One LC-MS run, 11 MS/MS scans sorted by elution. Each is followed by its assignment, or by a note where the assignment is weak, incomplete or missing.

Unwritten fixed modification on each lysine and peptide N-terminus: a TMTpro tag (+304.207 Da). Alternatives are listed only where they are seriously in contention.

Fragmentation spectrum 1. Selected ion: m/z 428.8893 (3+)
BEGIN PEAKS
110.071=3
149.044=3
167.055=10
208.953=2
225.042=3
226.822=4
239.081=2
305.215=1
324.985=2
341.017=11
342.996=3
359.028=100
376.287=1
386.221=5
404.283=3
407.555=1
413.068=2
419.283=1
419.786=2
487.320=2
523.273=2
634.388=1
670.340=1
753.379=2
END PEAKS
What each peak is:
404.283 → b1
523.273 → y4-CH4SO
670.340 → y5-CH4SO
487.320 → b2-CH4SO
634.388 → b3-CH4SO
376.287 → a1
407.555 → parent-CH4SO+++
110.071 → imm. H
305.215 → intact tag
Top candidate: VM[Oxidation]FHQM[Oxidation]R (confidence 60%)

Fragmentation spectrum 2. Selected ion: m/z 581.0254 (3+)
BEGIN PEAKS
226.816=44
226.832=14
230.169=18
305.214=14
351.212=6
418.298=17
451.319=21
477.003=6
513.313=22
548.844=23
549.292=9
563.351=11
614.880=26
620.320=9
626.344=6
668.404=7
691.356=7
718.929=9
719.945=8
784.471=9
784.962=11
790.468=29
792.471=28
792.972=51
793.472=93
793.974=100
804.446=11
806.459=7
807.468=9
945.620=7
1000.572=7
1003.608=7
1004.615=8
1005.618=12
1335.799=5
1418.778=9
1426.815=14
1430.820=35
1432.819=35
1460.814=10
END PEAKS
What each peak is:
513.313 → y5
945.620 → y6
1335.799 → y10
668.404 → y10++
626.344 → b3
614.880 → b6++
719.945 → b8++
305.214 → intact tag
Top candidate: TGYAVKPIAGR (confidence 90%)
Cleavages seen: 5 of 10

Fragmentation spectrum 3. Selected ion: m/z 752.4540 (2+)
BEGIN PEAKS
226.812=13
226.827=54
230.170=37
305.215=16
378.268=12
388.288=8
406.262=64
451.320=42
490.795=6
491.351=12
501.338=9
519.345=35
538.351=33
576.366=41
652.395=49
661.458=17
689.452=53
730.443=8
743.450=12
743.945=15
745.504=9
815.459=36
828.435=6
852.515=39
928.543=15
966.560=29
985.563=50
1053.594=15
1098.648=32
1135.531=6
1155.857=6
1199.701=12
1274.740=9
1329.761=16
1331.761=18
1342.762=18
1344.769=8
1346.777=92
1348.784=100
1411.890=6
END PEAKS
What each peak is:
451.320 → y1
538.351 → y2
652.395 → y3
815.459 → y4
928.543 → y5
985.563 → y6
1098.648 → y7
406.262 → b1
519.345 → b2
576.366 → b3
689.452 → b4
852.515 → b5
966.560 → b6
1053.594 → b7
501.338 → b2-H2O
378.268 → a1
491.351 → a2
661.458 → a4
743.450 → parent-H2O++
743.945 → parent-NH3++
305.215 → intact tag
Top candidate: TIGLYNSK (confidence 99%)
Cleavages seen: 7 of 7

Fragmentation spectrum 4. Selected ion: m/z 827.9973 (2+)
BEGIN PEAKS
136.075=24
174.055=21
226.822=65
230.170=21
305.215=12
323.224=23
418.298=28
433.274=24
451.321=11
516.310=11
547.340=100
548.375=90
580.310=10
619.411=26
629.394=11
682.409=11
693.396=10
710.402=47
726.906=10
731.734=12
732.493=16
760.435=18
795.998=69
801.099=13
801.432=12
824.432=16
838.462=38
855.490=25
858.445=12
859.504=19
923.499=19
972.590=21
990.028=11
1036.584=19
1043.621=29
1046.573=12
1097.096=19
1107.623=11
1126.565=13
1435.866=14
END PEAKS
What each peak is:
451.321 → y1
548.375 → y2
619.411 → y3
732.493 → y4
433.274 → b1
580.310 → b2
693.396 → b3
824.432 → b4
923.499 → b5
1036.584 → b6
1107.623 → b7
516.310 → b2-CH4SO
629.394 → b3-CH4SO
760.435 → b4-CH4SO
859.504 → b5-CH4SO
972.590 → b6-CH4SO
1043.621 → b7-CH4SO
795.998 → parent-CH4SO++
305.215 → intact tag
Top candidate: QM[Oxidation]IMVLAPK (confidence 99%)
Cleavages seen: 8 of 8

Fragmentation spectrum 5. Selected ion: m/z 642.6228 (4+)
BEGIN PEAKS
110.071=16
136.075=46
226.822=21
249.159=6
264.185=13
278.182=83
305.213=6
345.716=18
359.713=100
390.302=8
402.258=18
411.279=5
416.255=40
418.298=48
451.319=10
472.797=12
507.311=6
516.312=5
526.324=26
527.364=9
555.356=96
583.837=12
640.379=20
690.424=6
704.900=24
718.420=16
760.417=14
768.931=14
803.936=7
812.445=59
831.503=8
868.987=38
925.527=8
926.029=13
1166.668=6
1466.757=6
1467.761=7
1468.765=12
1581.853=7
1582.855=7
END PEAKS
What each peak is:
451.319 → y1
411.279 → y4++
526.324 → y6++
1166.668 → y7
583.837 → y7++
640.379 → y8++
704.900 → y9++
768.931 → y10++
812.445 → y11++
868.987 → y12++
925.527 → y13++
418.298 → b1
555.356 → b2
278.182 → b2++
718.420 → b3
359.713 → b3++
831.503 → b4
416.255 → b4++
472.797 → b5++
516.312 → b6++
760.417 → y10-NH3++
803.936 → y11-NH3++
507.311 → b6-H2O++
390.302 → a1
527.364 → a2
690.424 → a3
110.071 → imm. H
136.075 → imm. Y
305.213 → intact tag
926.029 → y13++ isotope
Top candidate: LHYLLSQELDTETIRK (confidence 99%)
Cleavages seen: 12 of 15

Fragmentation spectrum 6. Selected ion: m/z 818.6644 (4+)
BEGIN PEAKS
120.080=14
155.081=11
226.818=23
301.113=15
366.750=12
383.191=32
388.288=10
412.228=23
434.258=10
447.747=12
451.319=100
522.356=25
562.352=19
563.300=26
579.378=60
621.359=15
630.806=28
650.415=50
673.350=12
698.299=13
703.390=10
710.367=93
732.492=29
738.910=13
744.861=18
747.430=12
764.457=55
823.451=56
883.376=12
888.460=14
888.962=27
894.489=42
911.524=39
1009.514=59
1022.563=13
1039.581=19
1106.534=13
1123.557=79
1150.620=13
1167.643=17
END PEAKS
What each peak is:
451.319 → y1
579.378 → y2
650.415 → y3
764.457 → y4
911.524 → y5
1039.581 → y6
1167.643 → y7
434.258 → b1
563.300 → b2
710.367 → b3
823.451 → b4
894.489 → b5
1009.514 → b6
1123.557 → b7
562.352 → y2-NH3
747.430 → y4-NH3
1022.563 → y6-NH3
1150.620 → y7-NH3
1106.534 → b7-NH3
155.081 → PG internal
301.113 → ADN internal
383.191 → PGID internal
120.080 → imm. F
Top candidate: EEFLADNPGIDAEDANVQQFNAQK (confidence 99%)
Cleavages seen: 14 of 23

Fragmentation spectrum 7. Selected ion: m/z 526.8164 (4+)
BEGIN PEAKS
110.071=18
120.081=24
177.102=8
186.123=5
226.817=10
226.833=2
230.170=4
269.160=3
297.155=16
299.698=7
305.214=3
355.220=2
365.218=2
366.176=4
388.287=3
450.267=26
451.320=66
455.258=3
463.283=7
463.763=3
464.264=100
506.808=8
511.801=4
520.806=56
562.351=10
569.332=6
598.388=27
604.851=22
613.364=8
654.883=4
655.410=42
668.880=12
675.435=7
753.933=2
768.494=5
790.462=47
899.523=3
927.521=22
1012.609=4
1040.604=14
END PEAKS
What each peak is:
451.320 → y1
598.388 → y2
299.698 → y2++
655.410 → y3
768.494 → y4
463.283 → b2
562.351 → b3
675.435 → b4
790.462 → b5
927.521 → b6
464.264 → b6++
1040.604 → b7
520.806 → b7++
569.332 → b8++
604.851 → b9++
668.880 → b10++
753.933 → b12++
455.258 → b6-H2O++
511.801 → b7-H2O++
899.523 → a6
1012.609 → a7
297.155 → PAQ internal
366.176 → IDH internal
110.071 → imm. H
120.081 → imm. F
305.214 → intact tag
Top candidate: GTVIDHIPAQIGFK (confidence 99%)
Cleavages seen: 12 of 13

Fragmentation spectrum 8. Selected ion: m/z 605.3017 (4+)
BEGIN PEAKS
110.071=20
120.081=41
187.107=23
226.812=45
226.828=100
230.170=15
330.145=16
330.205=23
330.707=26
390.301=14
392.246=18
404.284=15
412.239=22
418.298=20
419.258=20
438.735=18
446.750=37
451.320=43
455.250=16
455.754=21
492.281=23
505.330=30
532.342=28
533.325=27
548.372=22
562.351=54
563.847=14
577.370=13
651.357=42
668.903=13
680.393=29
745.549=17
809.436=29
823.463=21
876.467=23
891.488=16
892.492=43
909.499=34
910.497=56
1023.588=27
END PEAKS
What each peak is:
651.357 → y5
876.467 → y7
438.735 → y7++
418.298 → b1
533.325 → b2
680.393 → b3
809.436 → b4
390.301 → a1
505.330 → a2
110.071 → imm. H
120.081 → imm. F
Top candidate: LDFEEGFEGVDPQPLHER (confidence 90%)
Cleavages seen: 6 of 17

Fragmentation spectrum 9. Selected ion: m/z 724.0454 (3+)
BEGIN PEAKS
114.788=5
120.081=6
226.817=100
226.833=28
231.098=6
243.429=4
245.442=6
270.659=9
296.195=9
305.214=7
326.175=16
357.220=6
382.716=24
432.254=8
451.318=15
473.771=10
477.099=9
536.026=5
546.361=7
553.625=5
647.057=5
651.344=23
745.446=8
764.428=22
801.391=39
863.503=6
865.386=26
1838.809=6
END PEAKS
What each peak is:
865.386 → y7
651.344 → b3
764.428 → b4
863.503 → b5
801.391 → y7-CH4SO
305.214 → intact tag
Top candidate: M[Oxidation]AQLVTELVPTMDM[Oxidation]VR (confidence 50%); or M[Oxidation]AQLVTELVPTM[Oxidation]DMVR (confidence 35%)
Too few site-determining ions to place the modification firmly.

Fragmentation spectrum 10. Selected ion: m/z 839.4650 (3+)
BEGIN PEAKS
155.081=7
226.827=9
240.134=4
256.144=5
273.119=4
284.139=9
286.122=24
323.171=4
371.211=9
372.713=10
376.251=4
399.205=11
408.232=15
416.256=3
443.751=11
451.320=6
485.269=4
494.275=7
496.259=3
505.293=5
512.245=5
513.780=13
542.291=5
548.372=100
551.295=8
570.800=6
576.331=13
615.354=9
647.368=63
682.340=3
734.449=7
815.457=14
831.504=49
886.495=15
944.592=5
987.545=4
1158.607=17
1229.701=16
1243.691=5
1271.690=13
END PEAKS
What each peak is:
451.320 → y1
548.372 → y2
734.449 → y3
831.504 → y4
416.256 → y4++
944.592 → y5
376.251 → b1
505.293 → b2
576.331 → b3
647.368 → b4
815.457 → b6
886.495 → b7
987.545 → b8
1158.607 → b11
1271.690 → b12
1243.691 → a12
155.081 → PG internal
240.134 → AAP internal
256.144 → PW-CO internal
273.119 → TGGG internal
284.139 → PW internal
494.275 → LPWP internal
Top candidate: AEAAPAATGGGIPGM[Oxidation]LPWPK (confidence 99%)
Cleavages seen: 14 of 19

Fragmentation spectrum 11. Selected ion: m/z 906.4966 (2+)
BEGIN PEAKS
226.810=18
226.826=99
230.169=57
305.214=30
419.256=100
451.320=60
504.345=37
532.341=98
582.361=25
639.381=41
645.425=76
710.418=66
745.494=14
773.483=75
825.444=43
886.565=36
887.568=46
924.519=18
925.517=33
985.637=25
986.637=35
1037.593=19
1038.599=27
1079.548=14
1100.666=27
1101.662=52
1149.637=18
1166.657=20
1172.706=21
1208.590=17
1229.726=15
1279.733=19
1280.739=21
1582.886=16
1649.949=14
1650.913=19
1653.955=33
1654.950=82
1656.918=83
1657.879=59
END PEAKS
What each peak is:
1079.548 → y10
1208.590 → y11
305.214 → intact tag
Top candidate: SLVEAAFSQLSAER (confidence 60%)

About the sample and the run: Proteins were subjected to digestion with trypsin. Acquired on Orbitrap Fusion Lumos.